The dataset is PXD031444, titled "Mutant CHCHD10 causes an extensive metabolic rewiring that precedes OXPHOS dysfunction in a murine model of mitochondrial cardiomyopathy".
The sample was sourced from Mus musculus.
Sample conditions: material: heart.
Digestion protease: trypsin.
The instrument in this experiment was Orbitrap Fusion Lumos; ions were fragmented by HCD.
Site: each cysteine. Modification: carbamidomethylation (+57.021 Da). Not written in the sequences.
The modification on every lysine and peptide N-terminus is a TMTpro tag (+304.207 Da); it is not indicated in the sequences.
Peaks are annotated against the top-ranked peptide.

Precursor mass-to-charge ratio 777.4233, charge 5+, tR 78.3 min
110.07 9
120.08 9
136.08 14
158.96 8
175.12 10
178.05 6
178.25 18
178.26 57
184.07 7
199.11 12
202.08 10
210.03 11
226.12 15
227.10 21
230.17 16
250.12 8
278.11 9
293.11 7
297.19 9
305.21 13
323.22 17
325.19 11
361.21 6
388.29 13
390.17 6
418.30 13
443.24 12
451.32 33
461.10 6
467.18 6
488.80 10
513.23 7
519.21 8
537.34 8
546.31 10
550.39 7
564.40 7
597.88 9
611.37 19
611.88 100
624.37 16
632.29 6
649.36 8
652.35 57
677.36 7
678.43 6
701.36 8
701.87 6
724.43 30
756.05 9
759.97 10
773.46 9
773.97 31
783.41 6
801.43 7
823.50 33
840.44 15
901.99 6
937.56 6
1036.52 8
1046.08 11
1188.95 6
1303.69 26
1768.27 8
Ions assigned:
| m/z | ion |
|---|---|
| 175.12 | y1 +R |
| 443.24 | y4 +PNG |
| 488.80 | y6++ +TK |
| 546.31 | y7++ +D |
| 1303.69 | y9 +PD |
| 652.35 | y9++ |
| 783.41 | y11++ +YV |
| 840.44 | y12++ +N |
| 677.36 | b3 +GEW |
| 611.88 | b5++ +IK |
| 724.43 | b8++ +PGA |
| 773.97 | b9++ +V |
| 823.50 | b10++ +V |
| 937.56 | b12++ +ID |
| 1046.08 | b14++ +CG |
| 649.36 | a3 |
| 226.12 | internal PGA |
| 250.12 | internal NY-CO |
| 278.11 | internal NY |
| 325.19 | internal PGAV |
| 537.34 | internal PGAVVI |
| 136.08 | Y immonium |
| 305.21 | whole tag |
Ranked matches:
1. GEWIKPGAVVIDCGINYVPDDTKPNGR (fairly confident, 90%)
Modified residues: only the fixed ones; Molecular formula: C155[13C]21H279N39[15N]6O50S; Monoisotopic mass: 3882.0920 Da; Precursor mass error: -3.1 ppm; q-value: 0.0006; Protein: C-1-tetrahydrofolate synthase, cytoplasmic (Mthfd1, Q922D8); Organism: Mus musculus; Observed mass: 3882.080 Da